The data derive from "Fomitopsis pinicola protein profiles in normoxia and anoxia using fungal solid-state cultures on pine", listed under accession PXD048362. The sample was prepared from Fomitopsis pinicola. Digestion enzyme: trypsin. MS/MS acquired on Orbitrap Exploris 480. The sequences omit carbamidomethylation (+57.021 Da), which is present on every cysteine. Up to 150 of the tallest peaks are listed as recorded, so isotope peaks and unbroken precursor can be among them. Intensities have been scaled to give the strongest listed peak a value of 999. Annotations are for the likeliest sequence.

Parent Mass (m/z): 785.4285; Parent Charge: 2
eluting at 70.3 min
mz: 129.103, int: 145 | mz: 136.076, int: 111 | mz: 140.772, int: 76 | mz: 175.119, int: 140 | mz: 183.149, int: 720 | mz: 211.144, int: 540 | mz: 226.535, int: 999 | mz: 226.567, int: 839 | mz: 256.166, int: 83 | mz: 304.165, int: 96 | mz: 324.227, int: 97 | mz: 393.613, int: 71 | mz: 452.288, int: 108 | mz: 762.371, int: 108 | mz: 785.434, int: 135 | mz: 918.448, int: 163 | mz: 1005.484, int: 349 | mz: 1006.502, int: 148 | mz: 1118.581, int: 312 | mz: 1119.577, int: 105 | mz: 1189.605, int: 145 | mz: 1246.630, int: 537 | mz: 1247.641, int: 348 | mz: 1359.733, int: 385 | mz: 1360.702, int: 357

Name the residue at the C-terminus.
Arginine, R.

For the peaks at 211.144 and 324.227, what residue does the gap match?
Gap: 113.083 | Match: leucine or isoleucine (L/I) | Residue mass: 113.084

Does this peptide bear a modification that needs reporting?
Negative.

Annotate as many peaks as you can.
y1+ at 175.119 | a2+ at 183.149 | b2+ at 211.144 | y2+ at 304.165 | b3+ at 324.227 | b5+ at 452.288 | y6+ at 762.371 | prec++ at 785.434 | y8+ at 918.448 | y9+ at 1005.484 | y10+ at 1118.581 | y10+ isotope at 1119.577 | y11+ at 1189.605 | y12+ at 1246.630 | y12+ isotope at 1247.641 | y13+ at 1359.733

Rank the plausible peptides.
PIIGALSGVSIEEER (confidence 99%)

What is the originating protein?
Phosphotransferase (FOMPIDRAFT_1022483, S8FY32, Fomitopsis schrenkii), residues 2 to 16.

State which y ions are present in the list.
y1, y2, y6, y8, y9, y10, y11, y12 and y13.

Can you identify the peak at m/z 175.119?
m/z 175.119 represents y1+, namely the last residue (R), charge 1+.

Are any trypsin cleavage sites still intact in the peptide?
It has none.